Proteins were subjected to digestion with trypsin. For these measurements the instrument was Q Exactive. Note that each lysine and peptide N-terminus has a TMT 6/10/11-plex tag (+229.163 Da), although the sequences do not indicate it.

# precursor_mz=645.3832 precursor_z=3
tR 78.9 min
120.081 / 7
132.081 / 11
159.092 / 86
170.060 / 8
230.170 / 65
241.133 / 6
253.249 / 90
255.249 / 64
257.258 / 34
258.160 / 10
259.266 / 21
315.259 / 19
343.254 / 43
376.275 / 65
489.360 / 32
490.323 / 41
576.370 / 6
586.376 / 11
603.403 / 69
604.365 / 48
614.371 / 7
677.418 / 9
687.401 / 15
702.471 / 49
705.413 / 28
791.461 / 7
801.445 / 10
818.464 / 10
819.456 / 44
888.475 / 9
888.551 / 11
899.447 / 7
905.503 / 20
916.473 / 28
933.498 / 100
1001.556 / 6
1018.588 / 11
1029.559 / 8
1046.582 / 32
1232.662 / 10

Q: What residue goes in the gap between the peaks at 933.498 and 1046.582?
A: Observed difference: 113.084. Matching residue: leucine or isoleucine (L/I). Residue mass: 113.084.

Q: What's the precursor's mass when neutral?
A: In daltons, 1933.128, from (m/z − 1.00728) × 3.

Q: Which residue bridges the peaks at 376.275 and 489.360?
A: The gap amounts to 113.085; the matching residue is leucine or isoleucine (L/I) at residue mass 113.084.

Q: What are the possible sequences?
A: IFNTNNLWVNLK
Assignment confidence: very high, 99%

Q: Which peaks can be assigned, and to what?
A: 120.081 imm. F, 159.092 imm. W, 230.170 intact tag, 315.259 a1, 343.254 b1, 376.275 y1, 489.360 y2, 490.323 b2, 576.370 a3, 586.376 y3-17, 603.403 y3, 604.365 b3, 677.418 a4, 687.401 b4-18, 702.471 y4, 705.413 b4, 791.461 a5, 801.445 b5-18, 819.456 b5, 888.551 y5, 905.503 a6, 916.473 b6-17, 933.498 b6, 1018.588 a7, 1029.559 b7-17, 1046.582 b7, 1232.662 b8

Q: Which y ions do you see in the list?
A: y1, y2, y3, y4 and y5.